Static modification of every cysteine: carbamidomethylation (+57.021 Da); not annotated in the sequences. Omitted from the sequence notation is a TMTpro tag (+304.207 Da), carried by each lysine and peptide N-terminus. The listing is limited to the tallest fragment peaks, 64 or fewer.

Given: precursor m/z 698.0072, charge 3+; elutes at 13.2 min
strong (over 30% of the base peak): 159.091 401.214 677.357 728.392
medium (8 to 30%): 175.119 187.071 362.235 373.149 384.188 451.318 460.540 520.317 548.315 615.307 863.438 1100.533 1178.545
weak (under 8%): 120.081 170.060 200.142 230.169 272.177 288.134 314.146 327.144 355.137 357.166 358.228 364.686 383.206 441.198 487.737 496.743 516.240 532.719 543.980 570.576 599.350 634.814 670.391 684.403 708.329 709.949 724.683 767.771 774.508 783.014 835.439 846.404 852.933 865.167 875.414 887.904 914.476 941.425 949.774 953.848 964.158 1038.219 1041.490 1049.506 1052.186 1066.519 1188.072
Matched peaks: imm. W = 159.091, y1 = 175.119, internal EG = 187.071, internal WEG-H2O = 355.137, b1 = 362.235, internal WEG = 373.149, y3-H2O = 383.206, y3-NH3 = 384.188, y3 = 401.214, internal VDPE = 441.198, y4 = 516.240, a2 = 520.317, b2 = 548.315, y5 = 615.307, b3 = 677.357, y11++ = 708.329, y6 = 728.392, a4 = 835.439, b4 = 863.438, y7 = 914.476, b6 = 1049.506, y9 = 1100.533, b7 = 1178.545
Top hit: GWEWEGEWIVDPER
Probability correct: 0.99
Modified residues: only the fixed ones
Formula: C91[13C]7H135N21[15N]2O28
Theoretical neutral mass: 2091.0022 Da
Mass error: -1.2 ppm
Share of listed intensity explained: 68%
Backbone bonds with an ion: 12 of 13
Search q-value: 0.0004
From protein: Myoferlin (MYOF, Q9NZM1)
Protein's organism: Homo sapiens

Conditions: Organism: Homo sapiens. Recorded for this sample: run type: fraction series; material: spinal cord tissue; extract: high-pH reversed-phase peptide fraction; fraction: 55. Protein cleavage by trypsin. Instrument = Orbitrap Astral; fragmentation = HCD.